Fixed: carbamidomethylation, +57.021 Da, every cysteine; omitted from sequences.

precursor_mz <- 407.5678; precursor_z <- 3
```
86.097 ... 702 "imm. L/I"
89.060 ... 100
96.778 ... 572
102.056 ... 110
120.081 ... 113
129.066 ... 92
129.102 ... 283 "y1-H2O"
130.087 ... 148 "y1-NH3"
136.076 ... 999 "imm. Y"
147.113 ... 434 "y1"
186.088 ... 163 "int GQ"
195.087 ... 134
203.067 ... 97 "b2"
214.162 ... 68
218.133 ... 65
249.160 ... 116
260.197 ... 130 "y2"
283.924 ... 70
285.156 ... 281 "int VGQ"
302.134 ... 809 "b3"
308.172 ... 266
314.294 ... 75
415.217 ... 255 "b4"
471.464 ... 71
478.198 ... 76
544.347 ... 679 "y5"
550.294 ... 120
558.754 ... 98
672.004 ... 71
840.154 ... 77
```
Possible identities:
  SDVLYVGQVLK (almost certain)
PTMs: none; Error: +0.3 ppm; Protein: Peptidoglycan endopeptidase LytF (lytF, O07532); Species: Bacillus subtilis; Residues whose order the peaks leave open: S1-D2, Y5-V6, G7-V9

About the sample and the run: The study covers Escherichia coli and Bacillus subtilis subsp. subtilis 6051-HGW. Benchmark for protein-based stable isotope probing: Escherichia coli and Bacillus subtilis pure cultures were grown to saturation labeling with glucose in which 0 to 10% was replaced by single-carbon labeled 13C2 glucose (eight levels, triplicate cultures). Proteomes were measured to test algorithms estimating 13C content of peptides. Sample details: strain: ATCC 6051; material: cells; medium: Bacillus minimal medium with glucose; treatment: glucose-2-13C labeling; dose: 0% 13C2 glucose (natural abundance). Cleaved with trypsin. Acquisition: HCD on Q Exactive Plus.